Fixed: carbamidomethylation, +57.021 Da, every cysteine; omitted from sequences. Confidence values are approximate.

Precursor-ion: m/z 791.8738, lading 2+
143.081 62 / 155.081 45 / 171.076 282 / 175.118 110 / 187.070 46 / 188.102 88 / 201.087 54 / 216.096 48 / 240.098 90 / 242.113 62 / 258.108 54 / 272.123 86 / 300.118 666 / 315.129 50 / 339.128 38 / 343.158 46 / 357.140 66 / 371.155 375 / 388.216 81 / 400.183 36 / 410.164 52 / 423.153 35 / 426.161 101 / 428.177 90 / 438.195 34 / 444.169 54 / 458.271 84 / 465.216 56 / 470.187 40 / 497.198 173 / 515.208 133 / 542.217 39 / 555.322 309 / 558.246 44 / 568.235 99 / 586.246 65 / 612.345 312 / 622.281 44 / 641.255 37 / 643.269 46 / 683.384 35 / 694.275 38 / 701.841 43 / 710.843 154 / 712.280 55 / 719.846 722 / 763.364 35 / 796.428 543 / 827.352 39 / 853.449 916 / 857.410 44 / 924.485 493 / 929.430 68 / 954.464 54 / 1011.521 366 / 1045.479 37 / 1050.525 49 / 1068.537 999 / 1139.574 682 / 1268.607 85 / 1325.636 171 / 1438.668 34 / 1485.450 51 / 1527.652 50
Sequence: GSP(+15.99)GEAGSAGP(+15.99)AGPP(+15.99)GLR (prob. 0.75)
Precursor neutral mass: 1581.733 Da
Assigned peaks:
143.081 62 internal P(+15.99)G-CO / 155.081 45 internal GP / 171.076 282 internal P(+15.99)G / 175.118 110 y1 / 187.070 46 internal GE / 188.102 88 ? / 201.087 54 internal SP(+15.99) / 216.096 48 internal AGS / 240.098 90 b3-H2O / 242.113 62 internal AGP(+15.99) / 258.108 54 b3 / 272.123 86 ? / 300.118 666 internal P(+15.99)GE / 315.129 50 b4 / 339.128 38 ? / 343.158 46 ? / 357.140 66 ? / 371.155 375 internal P(+15.99)GEA / 388.216 81 ? / 400.183 36 ? / 410.164 52 ? / 423.153 35 ? / 426.161 101 b5-H2O / 428.177 90 internal P(+15.99)GEAG / 438.195 34 ? / 444.169 54 b5 / 458.271 84 y4 / 465.216 56 ? / 470.187 40 ? / 497.198 173 b6-H2O / 515.208 133 b6 / 542.217 39 ? / 555.322 309 y5 / 558.246 44 ? / 568.235 99 ? / 586.246 65 ? / 612.345 312 y6 / 622.281 44 ? / 641.255 37 b8-H2O / 643.269 46 ? / 683.384 35 y7 / 694.275 38 ? / 701.841 43 ? / 710.843 154 y16-H2O++ / 712.280 55 b9-H2O / 719.846 722 y16++ / 763.364 35 y17++ / 796.428 543 y8 / 827.352 39 ? / 853.449 916 y9 / 857.410 44 ? / 924.485 493 y10 / 929.430 68 ? / 954.464 54 ? / 1011.521 366 y11 / 1045.479 37 ? / 1050.525 49 y12-H2O / 1068.537 999 y12 / 1139.574 682 y13 / 1268.607 85 y14 / 1325.636 171 y15 / 1438.668 34 ? / 1485.450 51 ? / 1527.652 50 ?

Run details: Enzyme used for proteolysis: trypsin. Note that the instrument was LTQ Orbitrap Velos.